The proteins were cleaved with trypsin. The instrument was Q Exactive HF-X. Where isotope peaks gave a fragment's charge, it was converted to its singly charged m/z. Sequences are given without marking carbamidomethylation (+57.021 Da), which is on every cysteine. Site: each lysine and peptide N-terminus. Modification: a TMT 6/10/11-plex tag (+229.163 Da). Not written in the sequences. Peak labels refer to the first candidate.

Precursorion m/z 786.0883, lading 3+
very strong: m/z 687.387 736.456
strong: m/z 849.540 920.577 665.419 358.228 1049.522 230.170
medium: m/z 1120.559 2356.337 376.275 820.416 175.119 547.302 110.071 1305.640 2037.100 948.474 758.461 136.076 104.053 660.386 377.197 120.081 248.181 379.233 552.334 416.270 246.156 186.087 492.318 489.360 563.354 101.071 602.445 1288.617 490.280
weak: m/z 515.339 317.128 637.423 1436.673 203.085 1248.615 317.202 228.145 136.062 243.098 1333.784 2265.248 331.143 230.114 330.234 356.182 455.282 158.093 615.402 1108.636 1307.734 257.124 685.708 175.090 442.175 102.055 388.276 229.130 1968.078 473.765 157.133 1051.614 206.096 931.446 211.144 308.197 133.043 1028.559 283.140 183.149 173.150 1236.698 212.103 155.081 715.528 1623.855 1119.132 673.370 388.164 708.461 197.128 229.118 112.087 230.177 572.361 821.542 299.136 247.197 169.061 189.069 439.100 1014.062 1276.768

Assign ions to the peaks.
* 175.12 = y1 +R
* 246.16 = y2 +A
* 377.20 = y3 +M
* 490.28 = y4 +L
* 547.30 = y5 +G
* 660.39 = y6 +L
* 820.42 = y7 +C
* 948.47 = y8 +Q
* 1049.52 = y9 +T
* 1120.56 = y10 +A
* 1248.62 = y11 +Q
* 1305.64 = y12 +G
* 1436.67 = y13 +M
* 358.23 = b1 +Q
* 455.28 = b2 +P
* 552.33 = b3 +P
* 665.42 = b4 +L
* 736.46 = b5 +A
* 849.54 = b6 +L
* 920.58 = b7 +A
* 1051.61 = b8 +M
* 1108.64 = b9 +G
* 1236.70 = b10 +Q
* 1307.73 = b11 +A
* 158.09 = y1-NH3
* 228.15 = y2-H2O
* 229.13 = y2-NH3
* 931.45 = y8-NH3
* 1288.62 = y12-NH3
* 330.23 = a1
* 637.42 = a4
* 708.46 = a5
* 821.54 = a6
* 175.09 = internal AM-CO
* 183.15 = internal PL-CO
* 186.09 = internal GQ
* 189.07 = internal MG
* 203.09 = internal AM
* 211.14 = internal PL
* 212.10 = internal TQ-H2O
* 230.11 = internal TQ
* 257.12 = internal GQA
* 308.20 = internal PPL
* 317.13 = internal MGQ
* 331.14 = internal CLG
* 379.23 = internal PPLA
* 388.16 = internal AMGQ
* 492.32 = internal PPLAL
* 563.35 = internal PPLALA
* 101.07 = imm. Q
* 104.05 = imm. M
* 112.09 = imm. R-NH3
* 133.04 = imm. C(cam)
* 230.17 = intact tag

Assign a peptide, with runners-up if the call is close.
QPPLALAMGQATQCLGLMAR 99%

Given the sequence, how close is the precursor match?
That is an error of +0.1 ppm, since the calculated m/z is 786.0882.

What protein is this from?
Ran-binding protein 9 (RANBP9, Q96S59), residues 694 to 713.

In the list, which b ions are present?
b1, b2, b3, b4, b5, b6, b7, b8, b9, b10 and b11.

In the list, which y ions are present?
y1, y2, y3, y4, y5, y6, y7, y8, y9, y10, y11, y12 and y13.